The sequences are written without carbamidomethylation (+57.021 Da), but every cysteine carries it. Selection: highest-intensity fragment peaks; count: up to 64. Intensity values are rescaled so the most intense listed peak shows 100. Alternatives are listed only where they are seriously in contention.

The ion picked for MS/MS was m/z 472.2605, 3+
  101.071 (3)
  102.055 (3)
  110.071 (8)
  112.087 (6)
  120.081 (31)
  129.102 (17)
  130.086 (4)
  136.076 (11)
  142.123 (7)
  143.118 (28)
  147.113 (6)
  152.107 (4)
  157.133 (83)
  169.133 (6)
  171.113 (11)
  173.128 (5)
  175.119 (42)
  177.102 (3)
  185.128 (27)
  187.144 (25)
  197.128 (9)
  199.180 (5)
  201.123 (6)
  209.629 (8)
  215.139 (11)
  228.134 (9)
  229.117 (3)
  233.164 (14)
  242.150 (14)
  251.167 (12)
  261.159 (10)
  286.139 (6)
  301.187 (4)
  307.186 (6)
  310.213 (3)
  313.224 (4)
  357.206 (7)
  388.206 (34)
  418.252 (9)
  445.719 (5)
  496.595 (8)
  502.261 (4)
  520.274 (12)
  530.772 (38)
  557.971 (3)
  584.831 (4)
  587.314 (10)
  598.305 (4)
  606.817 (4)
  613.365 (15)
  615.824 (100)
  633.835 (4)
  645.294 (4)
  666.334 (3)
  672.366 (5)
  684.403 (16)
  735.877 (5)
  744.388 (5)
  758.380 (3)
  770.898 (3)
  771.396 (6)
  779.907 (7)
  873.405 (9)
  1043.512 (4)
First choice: ALGLGIDLEDSRR
Chance of being right: 99%
Close rivals: none found
Modified residues: none | Elemental formula: C59H103N19O21 | Calculated monoisotopic mass: 1413.7576 Da | Precursor error: +1.5 ppm | Matched intensity: 60% | Backbone bonds with an ion: 9 of 12 | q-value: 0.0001 | Observed mass: 1413.760 Da
Peak assignments: 102.06 = imm(E); 112.09 = imm(R-NH3); 143.12 = internal-LG-CO; 157.13 = a2; 171.11 = internal-LG; 175.12 = y1; 185.13 = b2; 201.12 = internal-ID-CO; 209.63 = y3++; 228.13 = internal-GLG; 229.12 = internal-ID; 242.15 = b3; 286.14 = internal-GID; 388.21 = y6++; 418.25 = y3; 445.72 = y7++; 502.26 = y8++; 530.77 = y9++; 587.31 = y10++; 606.82 = y11-H2O++; 615.82 = y11++; 645.29 = y5-NH3; 672.37 = y12++; 758.38 = y6-NH3; 873.41 = y7-NH3; 1043.51 = y9-NH3

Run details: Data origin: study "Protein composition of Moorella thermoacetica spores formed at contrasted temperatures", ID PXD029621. Organism of origin: Moorella thermoacetica ATCC 39073. Spores lysed by bead beating, proteins given a short SDS-PAGE migration and in-gel trypsin digestion; nanoLC C18 75-min gradient on a Q Exactive Plus, data-dependent HCD, label-free spectral counting. Recorded for this sample: strain: ATCC 39073; material: spores; treatment: sporulation at 55 °C; medium: meat liver agar; extract: total spore protein extract. The proteins underwent trypsin digestion. Fragmentation: HCD; instrument: Exactive Plus.